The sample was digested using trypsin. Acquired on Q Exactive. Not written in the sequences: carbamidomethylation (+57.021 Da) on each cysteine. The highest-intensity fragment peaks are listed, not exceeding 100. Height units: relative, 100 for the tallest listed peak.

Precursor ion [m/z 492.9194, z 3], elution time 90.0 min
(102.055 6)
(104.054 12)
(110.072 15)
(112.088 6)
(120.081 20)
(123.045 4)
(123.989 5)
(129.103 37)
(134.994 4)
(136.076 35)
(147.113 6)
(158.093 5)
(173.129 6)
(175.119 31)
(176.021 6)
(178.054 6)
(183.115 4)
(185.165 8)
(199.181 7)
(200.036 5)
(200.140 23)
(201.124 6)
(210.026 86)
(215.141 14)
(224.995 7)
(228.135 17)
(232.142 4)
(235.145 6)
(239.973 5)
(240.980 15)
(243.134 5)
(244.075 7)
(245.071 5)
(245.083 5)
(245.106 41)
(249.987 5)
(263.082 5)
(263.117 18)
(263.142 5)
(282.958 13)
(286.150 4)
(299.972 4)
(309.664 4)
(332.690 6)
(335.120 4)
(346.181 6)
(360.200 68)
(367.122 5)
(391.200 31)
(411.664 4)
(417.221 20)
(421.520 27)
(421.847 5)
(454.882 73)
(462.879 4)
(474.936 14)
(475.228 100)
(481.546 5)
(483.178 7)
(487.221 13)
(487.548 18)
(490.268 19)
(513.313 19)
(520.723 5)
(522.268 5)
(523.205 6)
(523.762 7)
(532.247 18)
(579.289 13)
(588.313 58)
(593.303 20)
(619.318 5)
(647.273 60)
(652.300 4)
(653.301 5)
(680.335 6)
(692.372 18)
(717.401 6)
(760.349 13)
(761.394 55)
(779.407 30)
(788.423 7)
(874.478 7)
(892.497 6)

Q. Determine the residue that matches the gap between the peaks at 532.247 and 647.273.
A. Subtraction gives 115.026, which matches the residue mass of aspartate (D) (115.027).

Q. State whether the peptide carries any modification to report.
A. No, none to report.

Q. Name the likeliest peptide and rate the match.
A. NIYVQVIDDANGR - 0.99

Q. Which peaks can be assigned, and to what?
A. 112.09 (R-NH3 immonium), 136.08 (Y immonium), 158.09 (y1-NH3), 175.12 (y1), 200.14 (a2), 228.14 (b2), 232.14 (y2), 346.18 (y3), 391.20 (b3), 417.22 (y4), 490.27 (b4), 532.25 (y5), 647.27 (y6), 717.40 (b6), 760.35 (y7)

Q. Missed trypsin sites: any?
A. There are none.